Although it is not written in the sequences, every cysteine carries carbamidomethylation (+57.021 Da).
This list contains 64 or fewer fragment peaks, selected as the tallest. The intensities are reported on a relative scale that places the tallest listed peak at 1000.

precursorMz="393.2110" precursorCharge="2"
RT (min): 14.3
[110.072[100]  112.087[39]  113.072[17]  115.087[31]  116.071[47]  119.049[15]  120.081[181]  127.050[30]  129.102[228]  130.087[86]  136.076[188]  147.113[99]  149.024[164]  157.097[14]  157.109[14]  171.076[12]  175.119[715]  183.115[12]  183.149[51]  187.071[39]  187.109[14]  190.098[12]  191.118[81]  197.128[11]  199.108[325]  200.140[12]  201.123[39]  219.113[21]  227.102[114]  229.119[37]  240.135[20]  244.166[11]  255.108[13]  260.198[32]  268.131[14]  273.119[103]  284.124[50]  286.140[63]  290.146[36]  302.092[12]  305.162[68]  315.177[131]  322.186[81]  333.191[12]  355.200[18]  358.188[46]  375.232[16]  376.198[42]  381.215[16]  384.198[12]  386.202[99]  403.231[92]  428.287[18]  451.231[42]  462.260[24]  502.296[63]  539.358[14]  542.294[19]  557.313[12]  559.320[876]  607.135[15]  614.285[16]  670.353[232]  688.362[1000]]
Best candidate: PEGVLDR, probability 99%
Mods: none
Calculated mass: 784.4079 Da
Mass error: -0.6 ppm
Backbone bonds with an ion: 6 of 6
Protein: Calcium-transporting ATPase (410371, A0A7M7GXB9)
Position in protein: 518-524
Peptide ends: one end was not made by the enzyme
Matched peaks: 112.087 immonium R-NH3, 129.102 internal GV-CO, 157.097 internal GV, 157.109 y1-H2O, 175.119 y1, 187.071 internal EG, 199.108 a2, 201.123 internal LD-CO, 227.102 b2, 229.119 internal LD, 268.131 internal EGV-H2O, 273.119 y2-NH3, 284.124 b3, 286.140 internal EGV, 290.146 y2, 386.202 y3-NH3, 403.231 y3, 502.296 y4, 542.294 y5-NH3, 559.320 y5, 670.353 y6-H2O, 688.362 y6

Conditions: Organism(s): Apis mellifera. Protein digestion was performed with trypsin. MS/MS acquired on Q Exactive.